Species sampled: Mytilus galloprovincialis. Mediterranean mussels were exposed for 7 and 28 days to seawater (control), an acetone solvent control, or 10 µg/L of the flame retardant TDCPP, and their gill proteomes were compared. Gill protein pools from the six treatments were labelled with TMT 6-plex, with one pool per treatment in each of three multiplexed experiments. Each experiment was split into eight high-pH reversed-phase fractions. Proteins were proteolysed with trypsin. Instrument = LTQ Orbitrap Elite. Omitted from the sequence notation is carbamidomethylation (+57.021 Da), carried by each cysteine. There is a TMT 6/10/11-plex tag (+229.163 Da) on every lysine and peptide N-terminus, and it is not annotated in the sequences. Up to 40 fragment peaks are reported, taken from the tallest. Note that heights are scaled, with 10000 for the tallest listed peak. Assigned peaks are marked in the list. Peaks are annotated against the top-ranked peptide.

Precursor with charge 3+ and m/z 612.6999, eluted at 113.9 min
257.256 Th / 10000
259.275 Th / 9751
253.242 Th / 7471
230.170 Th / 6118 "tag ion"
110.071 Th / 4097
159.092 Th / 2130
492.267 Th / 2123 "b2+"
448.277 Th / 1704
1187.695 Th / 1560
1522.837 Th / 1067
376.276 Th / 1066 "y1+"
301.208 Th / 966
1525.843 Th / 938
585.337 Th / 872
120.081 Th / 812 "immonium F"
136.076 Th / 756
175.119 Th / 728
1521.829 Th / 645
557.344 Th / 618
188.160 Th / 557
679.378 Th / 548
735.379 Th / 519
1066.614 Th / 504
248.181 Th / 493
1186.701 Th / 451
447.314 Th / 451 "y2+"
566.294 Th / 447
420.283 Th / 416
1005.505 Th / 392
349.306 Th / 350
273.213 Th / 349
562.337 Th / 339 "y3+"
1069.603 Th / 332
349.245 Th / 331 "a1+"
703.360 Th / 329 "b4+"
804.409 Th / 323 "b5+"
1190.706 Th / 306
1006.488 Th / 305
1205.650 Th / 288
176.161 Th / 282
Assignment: FDPNTIKDAK, 90%
Formula: C75[13C]12H141N16[15N]3O23
Theoretical neutral mass: 1835.0761 Da
Precursor mass error: +0.9 ppm
Intensity explained: 19%
Bonds covered: 6 of 9
Source protein: SAM domain-containing protein (AM593_04460, A0A3L5TT24)
Species: Mytilus galloprovincialis
Order not fixed by the main ion series: F1-D2, P3-N4, I6-K7